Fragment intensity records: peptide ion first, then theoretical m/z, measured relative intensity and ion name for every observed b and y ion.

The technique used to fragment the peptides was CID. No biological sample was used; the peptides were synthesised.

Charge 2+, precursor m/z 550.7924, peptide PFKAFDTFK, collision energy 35
245.128	26	b2
255.632	1	y4^2
294.181	4	y2
296.168	1	b5^2
329.166	1	y5^2
373.223	17	b3
395.229	54	y3
404.205	1	b7^2
428.732	20	y7^2
444.261	18	b4
477.740	2	b8^2
502.266	32	y8^2
510.256	10	y4
591.329	6	b5
657.324	38	y5
706.356	49	b6
728.361	100	y6
807.404	4	b7
856.456	99	y7
954.472	14	b8
1003.525	15	y8

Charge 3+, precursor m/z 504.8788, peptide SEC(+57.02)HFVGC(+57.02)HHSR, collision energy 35
175.119	21	y1
200.109	8	y3^2
217.082	12	b2
262.151	19	y2
268.638	12	y4^2
331.124	4	b5^2
348.653	11	y5^2
377.113	42	b3
377.164	42	y6^2
399.210	43	y3
409.169	7	b7^2
426.698	90	y7^2
489.184	80	b8^2
500.233	14	y8^2
514.171	24	b4
536.269	31	y4
568.762	100	y9^2
626.243	40	b10^2
648.777	99	y10^2
661.240	20	b5
669.759	56	b11^2
696.299	5	y5
713.299	9	y11^2
753.321	17	y6
760.308	13	b6
817.330	3	b7
852.389	8	y7
977.360	7	b8
999.458	4	y8
1114.419	2	b9

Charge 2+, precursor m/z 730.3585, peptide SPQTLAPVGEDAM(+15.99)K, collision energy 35
294.148	1	y2
313.151	1	b3
365.185	2	y3
383.176	1	y7^2
414.198	6	b4
431.702	2	y8^2
467.221	1	y9^2
480.212	3	y4
523.763	1	y10^2
527.282	16	b5
598.320	32	b6
609.255	1	y5
638.316	7	y12^2
666.276	9	y6
686.842	4	y13^2
695.372	1	b7
765.345	2	y7
794.441	4	b8
851.462	1	b9
862.398	100	y8
933.435	77	y9
980.505	3	b10
1046.519	13	y10
1095.532	2	b11
1147.566	10	y11
1166.569	1	b12
1275.625	2	y12
1313.604	2	b13
1372.678	1	y13

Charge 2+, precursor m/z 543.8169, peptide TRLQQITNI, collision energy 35
246.145	26	y2
250.153	1	b4^2
258.156	6	b2
314.182	1	b5^2
347.193	42	y3
370.724	3	b6^2
371.240	4	b3
421.248	8	b7^2
460.277	30	y4
478.270	100	b8^2
493.293	1	y8^2
499.299	19	b4
588.335	13	y5
627.357	21	b5
716.394	2	y6
740.441	73	b6
829.478	9	y7
841.489	53	b7
955.532	7	b8

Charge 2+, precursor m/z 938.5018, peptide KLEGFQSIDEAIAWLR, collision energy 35
288.203	5	y2
371.229	9	b3
428.250	2	b4
452.250	1	b8^2
474.282	18	y3
487.259	1	y8^2
509.764	1	b9^2
545.319	43	y4
574.285	1	b10^2
575.319	14	b5
587.317	1	y10^2
609.804	1	b11^2
651.346	1	y11^2
658.404	20	y5
666.346	1	b12^2
701.864	1	b13^2
703.377	15	b6
724.880	1	y12^2
729.441	34	y6
753.391	1	y13^2
790.409	8	b7
794.904	4	b14^2
817.912	2	y14^2
851.446	2	b15^2
858.483	82	y7
874.454	10	y15^2
903.493	17	b8
973.510	77	y8
1018.520	46	b9
1086.594	39	y9
1147.563	10	b10
1173.626	100	y10
1218.600	9	b11
1301.685	39	y11
1331.684	20	b12
1402.721	14	b13
1448.753	14	y12
1505.775	55	y13
1588.801	7	b14
1634.817	22	y14
1701.885	7	b15
1747.901	8	y15

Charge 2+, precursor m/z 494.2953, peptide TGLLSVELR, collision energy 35
159.076	3	b2
175.119	2	y1
258.661	1	y4^2
272.160	39	b3
288.203	8	y2
302.177	1	y5^2
358.719	3	y6^2
385.245	31	b4
415.261	12	y7^2
417.246	19	y3
472.277	11	b5
516.314	25	y4
571.345	5	b6
603.346	100	y5
700.388	4	b7
716.430	64	y6
813.472	3	b8
829.514	7	y7
886.536	1	y8

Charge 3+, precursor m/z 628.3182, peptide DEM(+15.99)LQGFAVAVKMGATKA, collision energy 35
218.150	4	y2
224.132	1	y5^2
245.077	8	b2
319.198	2	y3
390.235	3	y4
392.112	26	b3
403.234	3	y8^2
438.752	12	y9^2
447.256	6	y5
488.286	8	y10^2
505.196	14	b4
523.805	20	y11^2
578.297	34	y6
597.339	23	y12^2
633.255	2	b5
653.329	5	b12^2
689.879	87	y14^2
690.276	87	b6
706.392	17	y7
746.421	100	y15^2
747.360	20	b14^2
782.879	8	b15^2
805.460	13	y8
819.939	63	y16^2
833.402	19	b16^2
837.345	9	b7
876.497	11	y9
884.460	4	y17^2
897.450	18	b17^2
908.382	4	b8
975.566	4	y10
1007.450	3	b9
1046.603	1	y11
1078.487	1	b10
1177.556	1	b11
1250.693	1	y13
1305.651	1	b12

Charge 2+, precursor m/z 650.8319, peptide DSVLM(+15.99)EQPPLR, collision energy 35
203.066	1	b2
288.203	1	y2
302.135	5	b3
370.208	1	y6^2
385.256	5	y3
415.219	4	b4
443.726	2	y7^2
482.309	100	y4
500.268	21	y8^2
549.802	9	y9^2
562.254	9	b5
593.318	2	y10^2
610.367	14	y5
691.297	8	b6
739.410	19	y6
819.355	50	b7
886.445	20	y7
916.408	3	b8
999.529	8	y8
1013.461	1	b9
1098.598	1	y9
1126.545	6	b10

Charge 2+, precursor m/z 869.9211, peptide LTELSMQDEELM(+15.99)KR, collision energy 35
303.214	9	y2
344.182	17	b3
450.249	12	y3
457.266	10	b4
532.756	1	y8^2
544.298	14	b5
563.333	24	y4
598.276	9	y9^2
641.792	36	y10^2
675.338	7	b6
692.376	39	y5
698.334	80	y11^2
762.855	52	y12^2
782.865	2	b13^2
803.397	15	b7
813.379	27	y13^2
821.419	100	y6
918.424	41	b8
936.445	63	y7
1047.466	28	b9
1064.504	66	y8
1176.509	10	b10
1195.545	66	y9
1282.577	82	y10
1289.593	7	b11
1395.661	10	y11
1436.628	4	b12
1524.703	6	y12
1564.723	3	b13

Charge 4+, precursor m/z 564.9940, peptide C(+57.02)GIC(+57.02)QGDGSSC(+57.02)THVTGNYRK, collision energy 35
194.112	1	y4^3
213.119	1	y5^3
218.059	4	b2
246.801	1	y6^3
279.824	1	y7^3
303.214	4	y2
319.174	1	y5^2
331.143	26	b3
359.193	1	y9^3
369.698	5	y6^2
412.536	5	y10^3
419.233	2	y7^2
441.547	23	y11^3
466.277	2	y3
470.558	15	y12^3
487.762	7	y8^2
489.565	51	y13^3
491.174	24	b4
527.907	31	y14^3
538.286	11	y9^2
546.914	49	y15^3
580.320	1	y4
618.301	26	y10^2
619.233	33	b5
637.342	32	y5
642.944	28	y17^3
661.817	99	y11^2
676.254	6	b6
680.639	5	y18^3
699.646	4	y19^3
704.288	3	b19^3
705.333	36	y12^2
733.844	100	y13^2
738.389	6	y6
791.281	70	b7
791.357	70	y14^2
810.814	36	b15^2
819.868	36	y15^2
837.458	2	y7
839.324	2	b16^2
848.303	8	b8
883.897	1	y16^2
896.346	1	b17^2
935.335	3	b9
963.913	1	y17^2
974.517	1	y8
1022.367	1	b10

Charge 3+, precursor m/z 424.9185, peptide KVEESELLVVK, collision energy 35
147.113	11	y1
173.128	5	y3^2
179.110	1	b3^2
228.171	5	b2
229.670	18	y4^2
243.632	2	b4^2
246.181	22	y2
286.213	35	y5^2
287.148	9	b5^2
345.250	85	y3
350.734	8	y6^2
351.669	22	b6^2
357.213	8	b3
394.250	32	y7^2
408.211	44	b7^2
458.334	100	y4
464.753	33	b8^2
486.256	25	b4
514.287	19	b9^2
523.292	6	y9^2
563.821	26	b10^2
571.418	78	y5
573.288	27	b5
700.460	12	y6
702.330	59	b6
787.492	1	y7
815.415	22	b7
916.535	1	y8
928.499	3	b8
1027.567	2	b9

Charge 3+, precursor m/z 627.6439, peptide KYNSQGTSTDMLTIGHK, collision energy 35
247.124	4	b4^2
278.166	4	y5^2
284.172	9	y2
292.166	13	b2
311.153	4	b5^2
334.708	4	y6^2
341.193	24	y3
390.188	7	b7^2
400.228	25	y7^2
406.208	8	b3
433.704	3	b8^2
454.277	27	y4
457.742	18	y8^2
484.228	5	b9^2
493.241	9	b4
508.266	22	y9^2
541.741	18	b10^2
551.782	20	y10^2
555.325	88	y5
602.306	21	y11^2
607.261	24	b11^2
621.299	38	b5
630.816	1	y12^2
663.803	4	b12^2
668.409	63	y6
678.321	17	b6
694.846	21	y13^2
714.327	7	b13^2
738.362	20	y14^2
770.869	4	b14^2
779.368	23	b7
795.383	63	y15^2
799.380	33	b15^2
799.449	33	y7
866.400	14	b8
867.909	29	b16^2
876.915	100	y16^2
914.476	34	y8
967.448	6	b9
1015.524	14	y9
1082.475	27	b10
1102.556	7	y10
1203.604	2	y11
1213.515	10	b11
1260.625	3	y12
1326.599	1	b12
1388.684	1	y13
1427.647	2	b13
1475.716	1	y14
1540.731	1	b14
1597.753	1	b15

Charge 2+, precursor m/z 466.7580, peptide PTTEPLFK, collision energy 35
147.113	3	y1
199.108	20	b2
252.663	1	y4^2
294.181	6	y2
300.155	1	b3
317.184	1	y5^2
407.265	1	y3
418.232	1	y7^2
429.198	11	b4
504.318	28	y4
526.251	1	b5
633.361	9	y5
639.335	5	b6
734.408	100	y6
786.403	6	b7
835.456	41	y7

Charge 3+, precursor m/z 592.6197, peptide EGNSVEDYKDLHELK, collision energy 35
260.197	12	y2
263.653	1	y4^2
301.114	1	b3
320.195	11	y5^2
377.708	2	y6^2
388.146	1	b4
389.239	2	y3
487.215	1	b5
511.725	1	b9^2
523.287	16	y8^2
526.298	6	y4
569.238	1	b10^2
580.801	100	y9^2
616.257	1	b6
639.382	1	y5
645.322	85	y10^2
694.856	46	y11^2
731.284	2	b7
738.372	20	y12^2
754.409	5	y6
758.831	5	b13^2
795.394	7	y13^2
815.373	5	b14^2
823.905	1	y14^2
882.504	1	y7
894.348	1	b8
1022.443	1	b9
1045.568	1	y8
1137.469	1	b10
1387.612	1	b12